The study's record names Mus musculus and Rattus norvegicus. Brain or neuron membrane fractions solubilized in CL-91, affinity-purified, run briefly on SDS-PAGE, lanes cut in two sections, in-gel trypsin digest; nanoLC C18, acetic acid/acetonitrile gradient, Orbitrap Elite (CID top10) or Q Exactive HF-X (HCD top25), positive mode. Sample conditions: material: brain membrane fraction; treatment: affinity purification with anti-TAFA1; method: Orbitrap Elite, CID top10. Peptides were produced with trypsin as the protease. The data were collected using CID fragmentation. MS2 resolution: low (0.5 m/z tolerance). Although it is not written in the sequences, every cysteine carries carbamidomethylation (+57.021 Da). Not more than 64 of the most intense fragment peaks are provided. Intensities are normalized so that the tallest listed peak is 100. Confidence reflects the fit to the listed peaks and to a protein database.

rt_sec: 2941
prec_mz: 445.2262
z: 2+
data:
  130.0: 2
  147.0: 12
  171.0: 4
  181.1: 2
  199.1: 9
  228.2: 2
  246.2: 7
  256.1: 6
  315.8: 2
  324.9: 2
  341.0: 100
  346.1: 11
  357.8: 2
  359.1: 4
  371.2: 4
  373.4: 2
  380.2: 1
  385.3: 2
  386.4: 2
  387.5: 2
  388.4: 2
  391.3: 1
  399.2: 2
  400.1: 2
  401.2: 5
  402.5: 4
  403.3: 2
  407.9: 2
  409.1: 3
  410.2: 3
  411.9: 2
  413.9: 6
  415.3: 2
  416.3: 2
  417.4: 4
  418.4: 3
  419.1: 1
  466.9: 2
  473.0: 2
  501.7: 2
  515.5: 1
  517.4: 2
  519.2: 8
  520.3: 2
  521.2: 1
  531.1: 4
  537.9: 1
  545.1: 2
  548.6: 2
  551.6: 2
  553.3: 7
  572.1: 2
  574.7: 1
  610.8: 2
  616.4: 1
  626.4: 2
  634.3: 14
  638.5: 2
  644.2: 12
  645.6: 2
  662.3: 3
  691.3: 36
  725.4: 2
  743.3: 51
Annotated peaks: b7 (743.3), y6 (691.3), y5 (634.3), y1 (147.0), b6 (644.2), y6 2+ (346.1), b2 (199.1), y4 (519.2), y2 (246.2), b3 (256.1), b5 (531.1), b4 (371.2), a2 (171.0), y1-NH3 (130.0), b7-H2O (725.4), y4 13C (520.3)
Putative IDs:
1) (+27.99)-GLGDCLVK, 0.85
Precursor mass error: +0.4 ppm
Explained intensity: 47%
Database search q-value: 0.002